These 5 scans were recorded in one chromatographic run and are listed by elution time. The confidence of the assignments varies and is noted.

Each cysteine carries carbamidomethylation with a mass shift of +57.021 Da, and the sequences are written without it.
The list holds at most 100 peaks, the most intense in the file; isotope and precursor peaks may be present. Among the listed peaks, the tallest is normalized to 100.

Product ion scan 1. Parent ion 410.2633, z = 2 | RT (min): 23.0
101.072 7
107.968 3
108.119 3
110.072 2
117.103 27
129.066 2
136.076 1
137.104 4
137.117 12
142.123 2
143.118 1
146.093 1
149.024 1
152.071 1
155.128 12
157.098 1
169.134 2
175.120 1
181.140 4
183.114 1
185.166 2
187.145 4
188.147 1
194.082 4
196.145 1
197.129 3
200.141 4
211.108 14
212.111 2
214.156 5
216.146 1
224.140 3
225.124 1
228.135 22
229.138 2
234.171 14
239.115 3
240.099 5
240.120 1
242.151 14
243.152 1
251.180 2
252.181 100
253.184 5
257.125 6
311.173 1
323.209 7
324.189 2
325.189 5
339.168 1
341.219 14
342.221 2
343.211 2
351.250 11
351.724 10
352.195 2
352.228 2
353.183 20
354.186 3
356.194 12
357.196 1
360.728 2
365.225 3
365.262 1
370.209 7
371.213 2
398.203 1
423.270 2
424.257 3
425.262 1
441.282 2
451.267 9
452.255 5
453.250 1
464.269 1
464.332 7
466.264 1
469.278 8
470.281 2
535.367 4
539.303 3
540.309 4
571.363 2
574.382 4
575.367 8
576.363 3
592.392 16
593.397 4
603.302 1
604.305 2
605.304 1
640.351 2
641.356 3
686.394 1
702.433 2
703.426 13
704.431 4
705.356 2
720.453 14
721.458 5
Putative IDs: {"VQQLVPK[+8.0142]": "very strong, 99%"}
Calculated mass: 818.5105 Da | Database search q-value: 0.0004 | Stretches of unproven order: none
What each peak is: imm(Q) = 101.072, y1-18 = 137.117, y1 = 155.128, internal VP-28 = 169.134, internal VP = 197.129, a2 = 200.141, b2-17 = 211.108, b2-17 M+1 = 212.111, internal QL-28 = 214.156, b2 = 228.135, b2 M+1 = 229.138, y2-18 = 234.171, internal QL = 242.151, internal QL M+1 = 243.152, y2 = 252.181, y2 M+1 = 253.184, internal QQ = 257.125, b3-17 = 339.168, internal QLV = 341.219, internal QLV M+1 = 342.221, y3 = 351.250, b3 = 356.194, b3 M+1 = 357.196, y6^2 = 360.728, internal QQL = 370.209, internal QQL M+1 = 371.213, a4 = 441.282, b4-18 = 451.267, b4-17 = 452.255, y4 = 464.332, b4 = 469.278, b4 M+1 = 470.281, y5-17 = 575.367, y5 = 592.392, y5 M+1 = 593.397, y6-17 = 703.426, y6-17 M+1 = 704.431, y6 = 720.453, y6 M+1 = 721.458

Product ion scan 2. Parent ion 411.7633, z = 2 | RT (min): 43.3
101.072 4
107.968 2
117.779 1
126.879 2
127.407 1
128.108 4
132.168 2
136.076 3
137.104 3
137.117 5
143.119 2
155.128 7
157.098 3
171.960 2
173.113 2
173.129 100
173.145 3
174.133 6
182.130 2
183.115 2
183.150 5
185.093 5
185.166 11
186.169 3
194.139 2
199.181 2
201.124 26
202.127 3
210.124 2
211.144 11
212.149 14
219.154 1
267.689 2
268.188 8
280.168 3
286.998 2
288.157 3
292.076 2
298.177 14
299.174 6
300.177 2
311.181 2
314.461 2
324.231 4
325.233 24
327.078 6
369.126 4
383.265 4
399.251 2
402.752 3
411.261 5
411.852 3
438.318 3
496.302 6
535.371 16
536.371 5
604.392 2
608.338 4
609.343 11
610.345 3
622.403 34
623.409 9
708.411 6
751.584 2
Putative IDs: {"SLSPIIGK[+8.0142]": "very strong, 99%"}
Calculated mass: 821.5102 Da | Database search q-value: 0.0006 | Stretches of unproven order: S1-L2
What each peak is: y1-18 = 137.117, y1 = 155.128, internal SP-28 = 157.098, a2 = 173.129, a2 M+1 = 174.133, b2-18 = 183.115, internal PI-28 = 183.150, internal SP = 185.093, y2-18 = 194.139, b2 = 201.124, b2 M+1 = 202.127, internal PI = 211.144, y2 = 212.149, y5^2 = 268.188, internal LSP-18 = 280.168, b3 = 288.157, internal LSP = 298.177, internal PII = 324.231, y3 = 325.233, internal LSPI = 411.261, y4 = 438.318, y5 = 535.371, y5 M+1 = 536.371, y6-18 = 604.392, y6 = 622.403, y6 M+1 = 623.409

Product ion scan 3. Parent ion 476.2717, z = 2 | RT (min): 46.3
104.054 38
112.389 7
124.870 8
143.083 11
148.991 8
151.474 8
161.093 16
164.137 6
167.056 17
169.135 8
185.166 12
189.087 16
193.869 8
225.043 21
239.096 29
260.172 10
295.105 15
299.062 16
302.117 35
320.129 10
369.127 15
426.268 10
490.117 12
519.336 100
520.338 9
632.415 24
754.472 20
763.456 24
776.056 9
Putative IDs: {"STMLPAAVR[+6.0201]": "very weak, 35%"}
What each peak is: imm(M) = 104.054, internal AA = 143.083, a2 = 161.093, b2 = 189.087, y5^2 = 260.172, b3-18 = 302.117, b3 = 320.129, y5 = 519.336, y5 M+1 = 520.338, y6 = 632.415, y7 = 763.456

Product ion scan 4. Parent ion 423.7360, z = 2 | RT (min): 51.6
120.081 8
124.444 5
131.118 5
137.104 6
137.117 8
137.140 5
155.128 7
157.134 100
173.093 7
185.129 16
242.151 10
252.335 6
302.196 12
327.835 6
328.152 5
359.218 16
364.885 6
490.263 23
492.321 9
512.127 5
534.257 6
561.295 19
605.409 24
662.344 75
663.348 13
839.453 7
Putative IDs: {"AITAMGFK[+8.0142]": "very strong, 99%"}
Calculated mass: 845.4561 Da | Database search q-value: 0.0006 | Stretches of unproven order: A1-I2
What each peak is: imm(F) = 120.081, y1-18 = 137.117, y1 = 155.128, a2 = 157.134, internal TA = 173.093, b2 = 185.129, y2 = 302.196, y3 = 359.218, y4 = 490.263, y5 = 561.295, y6 = 662.344, y6 M+1 = 663.348

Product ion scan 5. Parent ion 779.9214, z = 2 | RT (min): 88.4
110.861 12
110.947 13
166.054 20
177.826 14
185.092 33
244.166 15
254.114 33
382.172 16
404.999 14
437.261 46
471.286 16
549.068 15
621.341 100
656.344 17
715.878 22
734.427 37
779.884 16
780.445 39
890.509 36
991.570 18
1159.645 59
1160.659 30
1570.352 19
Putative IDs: {"GAPSSPATGVLPSPQGK[+8.0142]": "strong, 90%"}
Calculated mass: 1557.8242 Da | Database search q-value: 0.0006 | Stretches of unproven order: G1-A2, P3-S5, P6-A7, G9-V10, P12-S13, P14-K17
What each peak is: internal PS = 185.092, b5-18 = 382.172, y4 = 437.261, y6 = 621.341, y15^2 = 715.878, y7 = 734.427, y9 = 890.509, y10 = 991.570, y12 = 1159.645

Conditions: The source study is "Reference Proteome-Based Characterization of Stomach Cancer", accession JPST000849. Material from Homo sapiens was analysed. Gastric cancer cell lysates mixed with a heavy SILAC-labelled reference proteome, digested, peptides fractionated, and fractions analysed by LC-MS/MS on a Q Exactive. The sample: strain: SNU-5; material: cells; health: stomach cancer; fraction: fraction 7. Protease used: trypsin. Mass spectrometer Q Exactive, fragmentation HCD.